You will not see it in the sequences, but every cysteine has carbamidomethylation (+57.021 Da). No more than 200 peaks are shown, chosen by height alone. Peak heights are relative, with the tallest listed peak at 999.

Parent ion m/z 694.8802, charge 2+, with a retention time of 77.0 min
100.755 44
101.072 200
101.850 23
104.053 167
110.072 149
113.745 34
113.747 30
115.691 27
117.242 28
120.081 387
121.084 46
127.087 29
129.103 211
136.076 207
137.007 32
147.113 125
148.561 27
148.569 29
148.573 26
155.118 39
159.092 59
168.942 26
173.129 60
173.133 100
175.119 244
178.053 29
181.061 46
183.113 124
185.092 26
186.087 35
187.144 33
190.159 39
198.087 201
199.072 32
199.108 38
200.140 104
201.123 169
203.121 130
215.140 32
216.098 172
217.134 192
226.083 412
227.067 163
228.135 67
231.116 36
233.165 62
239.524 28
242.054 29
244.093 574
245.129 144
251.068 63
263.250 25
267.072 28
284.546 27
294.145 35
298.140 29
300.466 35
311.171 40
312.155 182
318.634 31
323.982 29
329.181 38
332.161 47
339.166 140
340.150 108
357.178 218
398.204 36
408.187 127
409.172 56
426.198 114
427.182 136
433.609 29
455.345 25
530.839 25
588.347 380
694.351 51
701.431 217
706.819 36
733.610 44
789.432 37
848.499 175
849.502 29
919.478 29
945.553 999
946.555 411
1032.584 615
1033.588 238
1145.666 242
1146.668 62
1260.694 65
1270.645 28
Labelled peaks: 175.119 y1 +R | 588.347 y5 | 701.431 y6 +I | 848.499 y7 +F | 945.553 y8 +P | 1032.584 y9 +S | 1145.666 y10 +I | 1260.694 y11 +D | 244.093 b2 +QD | 357.178 b3 +I | 226.083 b2-H2O | 227.067 b2-NH3 | 339.166 b3-H2O | 340.150 b3-NH3 | 426.198 b4-H2O | 427.182 b4-NH3 | 101.072 a1 | 216.098 a2 | 329.181 a3 | 173.129 int IS-CO | 183.113 int IS-H2O | 185.092 int SP | 200.140 int QV-CO | 201.123 int IS | 217.134 int PF-CO | 228.135 int QV | 245.129 int PF | 332.161 int SPF | 120.081 Imm-F | 121.084 Imm-F+i | 849.502 y7+i | 946.555 y8+i | 1033.588 y9+i | 1146.668 y10+i
Ranked matches:
1. QDISPFISQVVR [0.99]
Molecular formula: C62H101N17O19; Theoretical neutral mass: 1387.7460 Da; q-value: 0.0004; Neutral mass: 1387.746 Da

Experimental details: Cleaved with trypsin. Acquired on Q Exactive.